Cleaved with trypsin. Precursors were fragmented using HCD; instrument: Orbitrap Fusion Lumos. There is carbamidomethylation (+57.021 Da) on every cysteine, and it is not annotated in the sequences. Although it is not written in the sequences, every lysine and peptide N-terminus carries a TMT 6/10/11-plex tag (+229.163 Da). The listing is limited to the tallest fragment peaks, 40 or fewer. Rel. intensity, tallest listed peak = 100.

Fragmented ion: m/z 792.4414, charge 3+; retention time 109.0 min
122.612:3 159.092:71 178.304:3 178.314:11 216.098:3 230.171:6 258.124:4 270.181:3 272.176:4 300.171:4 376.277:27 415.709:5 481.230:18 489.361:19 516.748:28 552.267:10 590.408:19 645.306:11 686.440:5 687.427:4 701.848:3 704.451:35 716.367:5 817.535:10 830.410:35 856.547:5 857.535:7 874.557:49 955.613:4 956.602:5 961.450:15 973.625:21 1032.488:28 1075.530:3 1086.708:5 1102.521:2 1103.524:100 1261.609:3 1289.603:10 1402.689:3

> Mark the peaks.
imm. W at 159.092; internal NT at 216.098; tag ion at 230.171; internal AW at 258.124; internal LVG at 270.181; internal WL-28 at 272.176; internal WL at 300.171; y1 at 376.277; y2 at 489.361; y3 at 590.408; y4-18 at 686.440; y4-17 at 687.427; y4 at 704.451; b4 at 716.367; y5 at 817.535; b5 at 830.410; y6-18 at 856.547; y6-17 at 857.535; y6 at 874.557; y7-18 at 955.613; y7-17 at 956.602; b6 at 961.450; y7 at 973.625; b7 at 1032.488; a8 at 1075.530; y8 at 1086.708; b8 at 1103.524; a9 at 1261.609; b9 at 1289.603; b10 at 1402.689

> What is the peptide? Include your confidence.
VEEENMAAWLVGINTLK 99%

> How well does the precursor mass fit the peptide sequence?
Theoretical m/z 792.4397; mass error +2.2 ppm.

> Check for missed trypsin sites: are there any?
None were missed.